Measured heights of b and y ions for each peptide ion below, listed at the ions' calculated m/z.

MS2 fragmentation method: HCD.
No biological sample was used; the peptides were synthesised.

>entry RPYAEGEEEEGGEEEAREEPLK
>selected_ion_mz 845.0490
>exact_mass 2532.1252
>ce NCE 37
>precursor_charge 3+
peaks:
mz 803.368 int 100.0 ann b7+;
mz 932.411 int 92.0 ann b8+;
mz 1088.949 int 67.0 ann b19++;
mz 147.113 int 64.0 ann y1+;
mz 1061.453 int 60.0 ann b9+;
mz 617.304 int 57.0 ann b5+;
mz 357.250 int 51.0 ann y3+;
mz 1343.644 int 45.0 ann y12+;
mz 674.326 int 39.0 ann b6+;
mz 254.161 int 30.0 ann b2+;
mz 260.197 int 26.0 ann y2+;
mz 1100.558 int 26.0 ann y9+;
mz 1190.496 int 23.0 ann b10+;
mz 971.516 int 22.0 ann y8+;
mz 842.473 int 20.0 ann y7+;
mz 1286.622 int 20.0 ann y11+;
mz 959.906 int 19.0 ann b17++;
mz 1024.427 int 19.0 ann b18++;
mz 488.262 int 17.0 ann b4+;
mz 1304.539 int 16.0 ann b12+;
mz 1229.601 int 12.0 ann y10+;
mz 1433.582 int 11.0 ann b13+;
mz 417.224 int 9.0 ann b3+;
mz 466.709 int 9.0 ann b8++;
mz 1137.475 int 9.0 ann b20++;
mz 402.188 int 8.0 ann b7++;
mz 1194.017 int 8.0 ann b21++;
mz 1247.517 int 8.0 ann b11+;
mz 1562.624 int 8.0 ann b14+;
mz 1691.667 int 8.0 ann b15+;
mz 550.783 int 7.0 ann y9++;
mz 771.436 int 7.0 ann y6+;
mz 846.337 int 7.0 ann b15++;
mz 672.326 int 6.0 ann y12++
END

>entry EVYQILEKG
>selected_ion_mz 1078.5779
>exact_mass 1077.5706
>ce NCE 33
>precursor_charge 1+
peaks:
mz 520.240 int 100.0 ann b4+;
mz 633.324 int 61.0 ann b5+;
mz 229.118 int 39.0 ann b2+;
mz 446.261 int 28.0 ann y4+;
mz 204.134 int 25.0 ann y2+;
mz 392.182 int 25.0 ann b3+;
mz 559.345 int 22.0 ann y5+;
mz 746.408 int 14.0 ann b6+;
mz 333.177 int 12.0 ann y3+;
mz 850.467 int 12.0 ann y7+;
mz 687.404 int 6.0 ann y6+;
mz 875.451 int 6.0 ann b7+
END

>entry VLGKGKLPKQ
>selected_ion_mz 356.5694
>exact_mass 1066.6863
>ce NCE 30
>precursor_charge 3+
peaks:
mz 428.274 int 100.0 ann y8++;
mz 372.224 int 93.0 ann y3+;
mz 147.076 int 80.0 ann y1+;
mz 484.816 int 72.0 ann y9++;
mz 670.425 int 65.0 ann y6+;
mz 485.308 int 49.0 ann y4+;
mz 399.763 int 28.0 ann y7++;
mz 275.171 int 19.0 ann y2+;
mz 855.541 int 17.0 ann y8+;
mz 213.160 int 10.0 ann b2+;
mz 613.403 int 6.0 ann y5+;
mz 798.520 int 6.0 ann y7+
END

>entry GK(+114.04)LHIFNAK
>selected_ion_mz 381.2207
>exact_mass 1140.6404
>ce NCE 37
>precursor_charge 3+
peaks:
mz 479.261 int 100.0 ann y4+;
mz 592.345 int 64.0 ann y5+;
mz 365.206 int 60.0 ann y6++;
mz 147.113 int 56.0 ann y1+;
mz 218.150 int 48.0 ann y2+;
mz 332.193 int 44.0 ann y3+;
mz 729.404 int 26.0 ann y6+;
mz 421.748 int 15.0 ann y7++;
mz 842.488 int 9.0 ann y7+;
mz 810.462 int 5.0 ann b6+;
mz 296.676 int 3.0 ann y5++;
mz 405.735 int 3.0 ann b6++;
mz 300.167 int 2.0 ann b2+;
mz 663.394 int 2.0 ann b5+
END

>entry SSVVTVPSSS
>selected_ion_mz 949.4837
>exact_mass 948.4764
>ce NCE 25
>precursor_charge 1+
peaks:
mz 377.167 int 100.0 ann y4+;
mz 573.324 int 35.1 ann b6+;
mz 474.256 int 27.0 ann b5+;
mz 373.208 int 16.2 ann b4+;
mz 476.235 int 13.5 ann y5+;
mz 274.140 int 6.8 ann b3+;
mz 577.283 int 5.4 ann y6+;
mz 676.351 int 2.7 ann y7+;
mz 844.441 int 1.4 ann b9+
END

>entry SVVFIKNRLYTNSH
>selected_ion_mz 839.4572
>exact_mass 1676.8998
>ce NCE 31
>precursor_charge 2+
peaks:
mz 156.077 int 100.0 ann y1+;
mz 286.176 int 58.3 ann b3+;
mz 1132.586 int 45.8 ann y9+;
mz 187.108 int 41.7 ann b2+;
mz 243.109 int 33.3 ann y2+;
mz 458.199 int 33.3 ann y4+;
mz 696.873 int 33.3 ann y11++;
mz 1004.491 int 33.3 ann y8+;
mz 433.245 int 29.2 ann b4+;
mz 746.407 int 25.0 ann y12++;
mz 1220.715 int 20.8 ann b10+;
mz 1245.670 int 20.8 ann y10+;
mz 1392.738 int 20.8 ann y11+;
mz 1522.838 int 20.8 ann b13+;
mz 621.263 int 16.7 ann y5+;
mz 623.339 int 16.7 ann y10++;
mz 357.152 int 12.5 ann y3+;
mz 1057.652 int 12.5 ann b9+;
mz 1435.806 int 12.5 ann b12+;
mz 566.797 int 8.3 ann y9++;
mz 761.922 int 8.3 ann b13++
END

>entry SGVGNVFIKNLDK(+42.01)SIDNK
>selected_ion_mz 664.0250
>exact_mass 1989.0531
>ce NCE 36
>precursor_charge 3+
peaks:
mz 261.156 int 100.0 ann y2+;
mz 1088.558 int 70.0 ann y9+;
mz 1216.653 int 65.0 ann y10+;
mz 746.404 int 60.0 ann y6+;
mz 376.183 int 57.0 ann y3+;
mz 576.299 int 49.0 ann y5+;
mz 861.431 int 45.0 ann y7+;
mz 244.129 int 40.0 ann b3+;
mz 608.830 int 38.0 ann y10++;
mz 974.515 int 32.0 ann y8+;
mz 873.973 int 27.0 ann y15++;
mz 145.061 int 25.0 ann b2+;
mz 147.113 int 22.0 ann y1+;
mz 514.262 int 22.0 ann b6+;
mz 1329.737 int 22.0 ann y11+;
mz 489.267 int 21.0 ann y4+;
mz 738.906 int 20.0 ann y12++;
mz 665.372 int 17.0 ann y11++;
mz 865.460 int 12.0 ann b16++;
mz 301.151 int 11.0 ann b4+;
mz 1476.806 int 10.0 ann y12+;
mz 415.194 int 8.0 ann b5+;
mz 788.441 int 4.0 ann y13++;
mz 845.462 int 4.0 ann y14++;
mz 1244.663 int 4.0 ann b12+;
mz 923.507 int 3.0 ann y16++
END

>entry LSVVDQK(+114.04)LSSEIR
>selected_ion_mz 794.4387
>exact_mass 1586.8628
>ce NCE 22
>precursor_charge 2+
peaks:
mz 1189.617 int 100.0 ann y9+;
mz 591.310 int 94.0 ann y5+;
mz 737.897 int 68.0 ann y12++;
mz 644.846 int 61.0 ann y10++;
mz 694.381 int 58.0 ann y11++;
mz 704.394 int 53.0 ann y6+;
mz 1074.590 int 42.0 ann y8+;
mz 946.532 int 39.0 ann y7+;
mz 997.568 int 36.0 ann b8+;
mz 175.119 int 34.0 ann y1+;
mz 504.278 int 33.0 ann y4+;
mz 288.203 int 32.0 ann y2+;
mz 1288.686 int 31.0 ann y10+;
mz 300.192 int 30.0 ann b3+;
mz 884.484 int 30.0 ann b7+;
mz 595.312 int 28.0 ann y9++;
mz 399.260 int 25.0 ann b4+;
mz 1413.758 int 25.0 ann b12+;
mz 514.287 int 20.0 ann b5+;
mz 1300.674 int 16.0 ann b11+;
mz 1084.600 int 15.0 ann b9+;
mz 417.246 int 10.0 ann y3+;
mz 201.123 int 8.0 ann b2+;
mz 642.346 int 8.0 ann b6+
END

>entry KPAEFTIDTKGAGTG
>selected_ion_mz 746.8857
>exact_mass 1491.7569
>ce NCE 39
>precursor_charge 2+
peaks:
mz 226.155 int 100.0 ann b2+;
mz 490.262 int 96.0 ann y6+;
mz 591.310 int 92.0 ann y7+;
mz 902.462 int 84.0 ann b8+;
mz 573.303 int 60.0 ann b5+;
mz 706.337 int 60.0 ann y8+;
mz 177.087 int 52.0 ann y2+;
mz 674.351 int 48.0 ann b6+;
mz 426.235 int 44.0 ann b4+;
mz 297.192 int 40.0 ann b3+;
mz 787.435 int 40.0 ann b7+;
mz 1003.509 int 40.0 ann b9+;
mz 819.421 int 32.0 ann y9+;
mz 234.108 int 24.0 ann y3+;
mz 362.167 int 20.0 ann y5+;
mz 920.468 int 20.0 ann y10+;
mz 1067.537 int 16.0 ann y11+;
mz 1267.616 int 16.0 ann y13+;
mz 594.817 int 12.0 ann b11++;
mz 630.335 int 12.0 ann b12++;
mz 1196.579 int 12.0 ann y12+;
mz 1364.669 int 12.0 ann y14+;
mz 305.146 int 8.0 ann y4+
END

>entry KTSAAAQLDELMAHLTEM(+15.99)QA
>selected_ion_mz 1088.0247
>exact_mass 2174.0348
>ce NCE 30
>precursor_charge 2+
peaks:
mz 1043.501 int 100.0 ann b19++;
mz 905.954 int 85.7 ann b17++;
mz 365.149 int 75.5 ann y3+;
mz 845.382 int 75.5 ann y7+;
mz 979.471 int 75.5 ann b18++;
mz 530.293 int 69.4 ann b6+;
mz 771.436 int 67.3 ann b8+;
mz 886.463 int 67.3 ann b9+;
mz 916.419 int 65.3 ann y8+;
mz 734.367 int 59.2 ann b14++;
mz 841.433 int 57.1 ann b16++;
mz 459.256 int 55.1 ann b5+;
mz 658.352 int 53.1 ann b7+;
mz 1330.667 int 53.1 ann b13+;
mz 388.219 int 40.8 ann b4+;
mz 790.909 int 40.8 ann b15++;
mz 1128.589 int 38.8 ann b11+;
mz 595.239 int 32.6 ann y5+;
mz 218.114 int 26.5 ann y2+;
mz 708.323 int 26.5 ann y6+;
mz 1015.505 int 26.5 ann b10+;
mz 1404.613 int 22.4 ann y12+;
mz 1467.726 int 22.4 ann b14+;
mz 1259.630 int 20.4 ann b12+;
mz 1289.586 int 20.4 ann y11+;
mz 230.150 int 18.4 ann b2+;
mz 1160.544 int 18.4 ann y10+;
mz 494.192 int 16.3 ann y4+;
mz 317.182 int 14.3 ann b3+
END

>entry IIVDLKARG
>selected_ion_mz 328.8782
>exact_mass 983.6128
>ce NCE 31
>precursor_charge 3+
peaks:
mz 659.383 int 100.0 ann y6+;
mz 431.272 int 60.0 ann y4+;
mz 544.357 int 51.0 ann y5+;
mz 272.682 int 45.0 ann y5++;
mz 303.178 int 43.0 ann y3+;
mz 330.195 int 34.0 ann y6++;
mz 379.730 int 34.0 ann y7++;
mz 758.452 int 22.0 ann y7+;
mz 227.175 int 10.0 ann b2+;
mz 436.272 int 8.0 ann y8++;
mz 216.140 int 5.0 ann y4++;
mz 232.140 int 2.0 ann y2+
END

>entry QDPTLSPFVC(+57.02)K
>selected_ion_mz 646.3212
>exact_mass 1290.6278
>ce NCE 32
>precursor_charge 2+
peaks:
mz 650.333 int 100.0 ann y5+;
mz 737.365 int 80.0 ann y6+;
mz 1048.550 int 69.0 ann y9+;
mz 307.143 int 67.0 ann y2+;
mz 244.093 int 43.0 ann b2+;
mz 524.778 int 38.0 ann y9++;
mz 850.449 int 35.0 ann y7+;
mz 951.497 int 25.0 ann y8+;
mz 406.212 int 24.0 ann y3+;
mz 147.113 int 10.0 ann y1+;
mz 553.280 int 8.0 ann y4+;
mz 341.146 int 3.0 ann b3+;
mz 555.277 int 3.0 ann b5+;
mz 1163.577 int 3.0 ann y10+;
mz 325.670 int 2.0 ann y5++;
mz 442.193 int 2.0 ann b4+;
mz 642.309 int 2.0 ann b6+;
mz 1145.530 int 1.0 ann b10+
END

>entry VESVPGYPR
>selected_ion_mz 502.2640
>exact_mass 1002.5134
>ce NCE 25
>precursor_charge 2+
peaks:
mz 589.309 int 100.0 ann y5+;
mz 775.410 int 50.0 ann y7+;
mz 229.118 int 29.0 ann b2+;
mz 316.150 int 16.0 ann b3+;
mz 295.158 int 13.0 ann y5++;
mz 904.452 int 7.0 ann y8+;
mz 688.378 int 5.0 ann y6+;
mz 415.219 int 3.0 ann b4+;
mz 492.257 int 3.0 ann y4+;
mz 272.172 int 2.0 ann y2+
END